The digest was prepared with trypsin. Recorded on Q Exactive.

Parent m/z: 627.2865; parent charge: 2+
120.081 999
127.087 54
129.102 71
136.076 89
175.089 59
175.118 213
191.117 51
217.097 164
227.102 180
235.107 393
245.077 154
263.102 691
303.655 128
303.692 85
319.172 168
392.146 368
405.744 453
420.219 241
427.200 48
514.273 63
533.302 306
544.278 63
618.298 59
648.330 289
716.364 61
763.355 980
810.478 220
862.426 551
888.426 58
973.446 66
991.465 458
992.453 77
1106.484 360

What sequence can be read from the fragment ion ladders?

The precursor ion (m/z 627.2865, charge 2+) has a neutral mass of 1252.558 Da.

Beginning at water plus a proton (19.018), read the y ions from the C-terminus:
y1 175.118: +156.100 = R
y3 319.172: +144.054 = possibly G + S
y4 420.219: +101.047 = T
y5 533.302: +113.083 = L/I
y6 648.330: +115.028 = D
y7 763.355: +115.025 = D
y8 862.426: +99.071 = V
y9 991.465: +129.039 = E
y10 1106.484: +115.019 = D
The gap from the last y ion to the whole peptide (MH+) is 147.08, which corresponds to F

Start at 1.007 (a proton) and follow the b series from the N-terminus:
b2 263.102: +262.095 = possibly D + F, or M + M
b3 392.146: +129.044 = E

That gives FDEVDDLT[gap 144.054]R; these steps do not settle the rest. I and L are not distinguished.

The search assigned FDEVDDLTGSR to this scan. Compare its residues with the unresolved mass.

144.054 = GS (calculated 144.053)
The peptide's calculated mass is 1252.557 Da.

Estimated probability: 99%
Fragment assignments:
- 120.081: F immonium
- 175.118: y1
- 235.107: a2
- 245.077: int DE
- 263.102: b2
- 319.172: y3
- 392.146: b3
- 420.219: y4
- 533.302: y5
- 648.330: y6
- 763.355: y7
- 862.426: y8
- 973.446: y9-H2O
- 991.465: y9
- 1106.484: y10